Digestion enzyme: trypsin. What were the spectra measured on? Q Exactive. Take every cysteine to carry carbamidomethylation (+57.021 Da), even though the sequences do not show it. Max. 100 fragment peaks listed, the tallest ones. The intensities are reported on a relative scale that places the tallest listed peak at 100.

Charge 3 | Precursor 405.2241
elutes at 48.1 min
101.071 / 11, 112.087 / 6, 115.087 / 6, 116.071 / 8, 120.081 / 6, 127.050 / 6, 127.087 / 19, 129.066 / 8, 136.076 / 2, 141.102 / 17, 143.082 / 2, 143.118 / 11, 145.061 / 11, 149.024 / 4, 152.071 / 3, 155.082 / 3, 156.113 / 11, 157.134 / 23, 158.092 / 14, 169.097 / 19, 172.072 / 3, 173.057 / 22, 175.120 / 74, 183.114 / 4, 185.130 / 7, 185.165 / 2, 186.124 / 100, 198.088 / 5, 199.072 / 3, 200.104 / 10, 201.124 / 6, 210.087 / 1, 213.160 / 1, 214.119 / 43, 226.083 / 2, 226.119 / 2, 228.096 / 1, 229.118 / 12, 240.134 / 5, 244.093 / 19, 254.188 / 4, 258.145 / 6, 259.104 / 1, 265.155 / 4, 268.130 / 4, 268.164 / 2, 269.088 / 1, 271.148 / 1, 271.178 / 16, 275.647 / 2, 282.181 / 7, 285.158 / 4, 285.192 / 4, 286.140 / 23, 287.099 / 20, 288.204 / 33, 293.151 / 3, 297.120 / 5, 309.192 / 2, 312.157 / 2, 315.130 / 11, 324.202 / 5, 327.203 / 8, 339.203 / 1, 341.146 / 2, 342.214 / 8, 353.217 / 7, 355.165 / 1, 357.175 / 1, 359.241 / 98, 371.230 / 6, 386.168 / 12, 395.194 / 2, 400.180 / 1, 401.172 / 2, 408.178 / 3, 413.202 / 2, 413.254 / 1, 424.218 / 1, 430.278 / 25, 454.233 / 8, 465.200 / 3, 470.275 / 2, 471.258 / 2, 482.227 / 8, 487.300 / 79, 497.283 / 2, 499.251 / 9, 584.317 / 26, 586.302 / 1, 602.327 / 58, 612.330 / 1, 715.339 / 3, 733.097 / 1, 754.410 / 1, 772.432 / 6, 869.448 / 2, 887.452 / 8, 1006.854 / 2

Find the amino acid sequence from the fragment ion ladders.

Given a precursor m/z of 405.2241 and a charge of 3+, the neutral mass equals 1212.650 Da.

From a start of water plus a proton (19.018), the y ions read from the C-terminal end:
y1 175.120: +156.102 = R
y2 288.204: +113.084 = L/I
y3 359.241: +71.037 = A
y4 430.278: +71.037 = A
y5 487.300: +57.022 = G
y6 602.327: +115.027 = D
y8 772.432: +170.105 = possibly A + V, or G + L/I (order not shown)
y9 887.452: +115.020 = D
Taking the last y ion from MH+ leaves 326.21 = an unassigned stretch

We read the b series from the N-terminus, starting from a proton (1.007):
b2 214.119: +213.112 = possibly G + R, or N + V (order not shown)
b3 327.203: +113.084 = L/I
b5 499.251: +172.048 = possibly D + G (order not shown)
b6 612.330: +113.079 = L/I

From b 499.251, y 772.432 and the neutral mass: 57.02 = G

Sequence with mass gaps: (213.112 Da)LDGLDGAALR. I and L are not distinguished.

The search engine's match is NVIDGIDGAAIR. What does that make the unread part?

213.112 = NV (calculated 213.111)
Total: 1212.646 Da calculated, 1212.650 Da from the precursor.

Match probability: 99%
Assignments: 101.071 is int. GA-CO; 112.087 is imm(R-NH3); 115.087 is int. AA-CO; 129.066 is int. GA; 143.082 is int. AA; 145.061 is int. DG-CO; 157.134 is int. AI-CO; 158.092 is y1-NH3; 173.057 is int. DG; 175.120 is y1; 185.130 is int. AI; 185.165 is int. VI-CO; 186.124 is a2; 200.104 is int. GAA; 201.124 is int. ID-CO; 213.160 is int. VI; 214.119 is b2; 229.118 is int. ID; 244.093 is int. DGA; 271.178 is y2-NH3; 286.140 is int. IDG; 288.204 is y2; 293.151 is y6-NH3^2; 309.192 is b3-H2O; 315.130 is int. DGAA; 327.203 is b3; 342.214 is y3-NH3; 357.175 is int. IDGA; 359.241 is y3; 413.254 is y4-NH3; 424.218 is b4-H2O; 430.278 is y4; 470.275 is y5-NH3; 471.258 is a5; 482.227 is b5-NH3; 487.300 is y5; 499.251 is b5; 584.317 is y6-H2O; 602.327 is y6; 612.330 is b6; 772.432 is y8; 869.448 is y9-H2O; 887.452 is y9